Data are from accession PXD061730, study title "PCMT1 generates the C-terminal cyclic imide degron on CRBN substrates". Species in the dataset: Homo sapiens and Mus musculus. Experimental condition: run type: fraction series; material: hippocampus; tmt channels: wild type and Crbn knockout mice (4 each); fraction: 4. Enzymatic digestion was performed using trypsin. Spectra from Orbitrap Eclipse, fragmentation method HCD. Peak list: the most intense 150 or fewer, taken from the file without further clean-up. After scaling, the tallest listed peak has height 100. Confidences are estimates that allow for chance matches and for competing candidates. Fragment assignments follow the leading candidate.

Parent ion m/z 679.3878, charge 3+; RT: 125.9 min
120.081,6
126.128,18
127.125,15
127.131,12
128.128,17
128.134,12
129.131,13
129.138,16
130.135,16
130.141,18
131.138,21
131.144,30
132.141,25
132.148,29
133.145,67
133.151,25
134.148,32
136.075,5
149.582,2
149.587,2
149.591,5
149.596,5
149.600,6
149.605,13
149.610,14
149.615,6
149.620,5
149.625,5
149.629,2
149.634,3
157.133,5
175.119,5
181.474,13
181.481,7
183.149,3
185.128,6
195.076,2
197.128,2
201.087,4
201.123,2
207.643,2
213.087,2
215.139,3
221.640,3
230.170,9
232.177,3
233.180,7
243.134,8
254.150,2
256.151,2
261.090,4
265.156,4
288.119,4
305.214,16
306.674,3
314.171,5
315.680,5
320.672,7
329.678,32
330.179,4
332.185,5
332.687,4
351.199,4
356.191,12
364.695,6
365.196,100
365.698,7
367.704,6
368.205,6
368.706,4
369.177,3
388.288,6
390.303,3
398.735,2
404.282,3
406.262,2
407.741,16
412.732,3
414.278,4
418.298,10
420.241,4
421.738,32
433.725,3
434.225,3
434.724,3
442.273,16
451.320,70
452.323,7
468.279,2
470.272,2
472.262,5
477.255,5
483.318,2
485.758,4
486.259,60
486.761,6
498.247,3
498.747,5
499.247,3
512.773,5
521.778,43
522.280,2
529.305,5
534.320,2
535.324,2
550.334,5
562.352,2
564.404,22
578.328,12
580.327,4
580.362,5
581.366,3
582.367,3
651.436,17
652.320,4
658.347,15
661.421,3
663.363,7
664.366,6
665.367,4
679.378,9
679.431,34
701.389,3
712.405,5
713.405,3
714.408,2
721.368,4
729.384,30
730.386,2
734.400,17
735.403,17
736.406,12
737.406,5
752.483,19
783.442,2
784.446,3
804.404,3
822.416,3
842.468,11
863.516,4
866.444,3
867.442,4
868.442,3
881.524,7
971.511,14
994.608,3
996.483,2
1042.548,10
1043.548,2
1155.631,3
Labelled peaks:
126.128: tag reporter
127.125: tag reporter
127.131: tag reporter
128.128: tag reporter
128.134: tag reporter
129.131: tag reporter
129.138: tag reporter
130.135: tag reporter
130.141: tag reporter
131.138: tag reporter
131.144: tag reporter
132.141: tag reporter
132.148: tag reporter
133.145: tag reporter
133.151: tag reporter
134.148: tag reporter
157.133: int. AL-CO
185.128: int. AL
201.087: int. EA
201.123: int. SI
215.139: int. LE-CO
221.640: b1(2+)
243.134: int. LE
256.151: b2-H2O(2+)
265.156: b2(2+)
288.119: int. SEA
305.214: whole tag
314.171: int. EAL
320.672: b3-H2O(2+)
329.678: b3(2+)
330.179: b3(2+) isotope
356.191: b4-H2O(2+)
365.196: b4(2+)
365.698: b4(2+) isotope
412.732: b5-H2O(2+)
414.278: a1
421.738: b5(2+)
442.273: b1
451.320: y1
452.323: y1 isotope
477.255: b6-H2O(2+)
486.259: b6(2+)
486.761: b6(2+) isotope
512.773: b7-H2O(2+)
521.778: b7(2+)
522.280: b7(2+) isotope
529.305: b2
564.404: y2
651.436: y3
658.347: b3
701.389: a4
729.384: b4
730.386: b4 isotope
752.483: y4
842.468: b5
863.516: y5-H2O
881.524: y5
971.511: b6
994.608: y6
1042.548: b7
1043.548: b7 isotope
1155.631: b8
Potential peptides:
1. [+304.2071]-HSEALEALETSIK[+304.2071]	confident
Modified residues: a TMTpro tag on the N-terminus and a TMTpro tag on K13
Formula: C77[13C]14H152N18[15N]4O29
Error: -1.5 ppm
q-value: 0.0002
Species: Mus musculus
Order not shown by the fragments: none